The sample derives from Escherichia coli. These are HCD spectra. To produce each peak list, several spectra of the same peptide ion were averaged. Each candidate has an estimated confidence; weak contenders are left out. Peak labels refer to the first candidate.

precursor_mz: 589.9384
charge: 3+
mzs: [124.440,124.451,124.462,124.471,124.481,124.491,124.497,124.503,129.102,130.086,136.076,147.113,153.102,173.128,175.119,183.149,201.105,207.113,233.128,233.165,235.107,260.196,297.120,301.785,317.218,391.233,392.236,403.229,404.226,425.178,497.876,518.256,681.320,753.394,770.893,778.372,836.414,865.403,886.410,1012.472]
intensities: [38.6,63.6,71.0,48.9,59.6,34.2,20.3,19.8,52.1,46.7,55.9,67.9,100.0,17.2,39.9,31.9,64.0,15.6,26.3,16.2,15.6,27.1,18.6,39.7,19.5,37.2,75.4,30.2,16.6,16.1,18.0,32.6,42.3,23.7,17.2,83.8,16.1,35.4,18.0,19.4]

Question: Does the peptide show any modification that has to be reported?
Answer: Yes. To report: cyclisation to pyroglutamate on E1 and oxidation on M5.

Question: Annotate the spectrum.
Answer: 175.12 y1 +R, 403.23 y3 +VE, 518.26 y4 +D, 681.32 y5 +Y, 778.37 y6 +P, 865.40 y7 +S, 1012.47 y8 +F, 297.12 b3 +E(-18.01)NA, 425.18 b4 +Q, 136.08 imm. Y, 404.23 y3 M+1

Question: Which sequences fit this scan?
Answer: E(-18.01)NAQM(+15.99)ALFSPYDVER
Chance of being right: 0.99

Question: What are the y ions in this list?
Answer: y1, y3, y4, y5, y6, y7 and y8.